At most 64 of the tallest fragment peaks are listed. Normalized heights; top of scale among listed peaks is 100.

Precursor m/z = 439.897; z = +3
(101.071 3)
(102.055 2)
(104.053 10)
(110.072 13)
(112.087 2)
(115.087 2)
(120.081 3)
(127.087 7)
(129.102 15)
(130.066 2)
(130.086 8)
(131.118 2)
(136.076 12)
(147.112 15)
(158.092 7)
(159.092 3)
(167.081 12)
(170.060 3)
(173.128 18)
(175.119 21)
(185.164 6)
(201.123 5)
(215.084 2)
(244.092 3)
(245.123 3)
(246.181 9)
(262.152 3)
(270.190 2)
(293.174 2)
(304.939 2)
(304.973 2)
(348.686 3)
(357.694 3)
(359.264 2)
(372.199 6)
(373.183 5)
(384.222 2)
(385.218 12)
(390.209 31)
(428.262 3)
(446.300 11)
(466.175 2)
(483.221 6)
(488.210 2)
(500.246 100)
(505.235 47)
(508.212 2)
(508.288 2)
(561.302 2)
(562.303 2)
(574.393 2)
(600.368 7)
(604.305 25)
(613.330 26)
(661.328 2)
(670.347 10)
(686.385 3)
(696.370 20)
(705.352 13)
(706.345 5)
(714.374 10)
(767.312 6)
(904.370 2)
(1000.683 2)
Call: RIN(+0.98)DITVDQSR
Estimated probability: 90%
Modified residues: deamidation on N3; Elemental formula: C53H92N18O21; Measured neutral mass: 1316.669 Da; Order not shown by the fragments: R1-I2
Ions assigned:
mz,ion
175.12,y1
262.15,y2
390.21,y3
505.24,y4
604.31,y5
705.35,y6
270.19,b2
385.22,b3
500.25,b4
613.33,b5
714.37,b6
357.69,b6^2
158.09,y1-NH3
245.12,y2-NH3
372.20,y3-H2O
373.18,y3-NH3
488.21,y4-NH3
127.09,b2-NH3^2
483.22,b4-NH3
696.37,b6-H2O
348.69,b6-H2O^2
686.39,a6
173.13,int TV-CO
201.12,int TV
244.09,int DQ
101.07,imm(Q)
112.09,imm(R-NH3)

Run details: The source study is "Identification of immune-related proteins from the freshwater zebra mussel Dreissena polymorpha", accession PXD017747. The sample derives from Dreissena polymorpha. Digestion: trypsin. The instrument used was Q Exactive HF.